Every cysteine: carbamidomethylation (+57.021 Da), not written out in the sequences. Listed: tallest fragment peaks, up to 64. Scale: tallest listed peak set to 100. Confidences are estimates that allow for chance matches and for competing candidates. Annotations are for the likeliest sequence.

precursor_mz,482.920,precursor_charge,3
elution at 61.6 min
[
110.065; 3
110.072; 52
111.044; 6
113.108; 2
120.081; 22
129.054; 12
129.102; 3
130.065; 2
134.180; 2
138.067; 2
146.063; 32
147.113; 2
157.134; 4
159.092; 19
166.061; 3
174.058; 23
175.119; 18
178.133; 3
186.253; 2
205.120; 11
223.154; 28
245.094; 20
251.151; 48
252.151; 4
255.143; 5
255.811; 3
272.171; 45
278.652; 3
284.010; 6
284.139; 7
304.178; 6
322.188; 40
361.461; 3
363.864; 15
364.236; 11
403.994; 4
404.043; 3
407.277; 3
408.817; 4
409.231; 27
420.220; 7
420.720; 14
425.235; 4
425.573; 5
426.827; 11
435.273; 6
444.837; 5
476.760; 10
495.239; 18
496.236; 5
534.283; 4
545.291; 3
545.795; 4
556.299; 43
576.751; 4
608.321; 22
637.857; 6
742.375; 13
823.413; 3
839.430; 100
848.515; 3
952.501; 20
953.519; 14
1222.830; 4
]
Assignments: y6 = 839.43 | immonium H = 110.07 | internal LH = 251.15 | y2 = 272.17 | y4 = 556.30 | internal ALH = 322.19 | a1 = 146.06 | internal LH-CO = 223.15 | y3 = 409.23 | b1 = 174.06 | b5 = 608.32 | immonium F = 120.08 | b2 = 245.09 | immonium W = 159.09 | y1 = 175.12 | b4 = 495.24 | y8 3+ = 363.86 | y5 = 742.38 | y3 2+ = 205.12 | internal LHL = 364.24 | y7 2+ = 476.76 | internal PW = 284.14 | y6 2+ = 420.22 | internal ALHL = 435.27 | y2-NH3 = 255.14 | y10 3+ 13C = 425.57 | y10 3+ = 425.24 | y8 2+ 13C = 545.80 | internal HLPW = 534.28 | y8 2+ = 545.29 | y4 2+ = 278.65
Possible identities: {"[Acetyl]-MALHLPWFHPR": "very high"}
Mods: acetylation on the N-terminus
Elemental formula: C70H99N19O13S
Calculated mass: 1445.7390 Da
From protein: CUB domain-containing protein 1 (CDCP1, Q9H5V8)
Observed mass: 1445.738 Da
Residues the ladder does not order: none

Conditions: The sample under study is from Homo sapiens. The proteins had been digested by trypsin. Note that fragmentation was by HCD.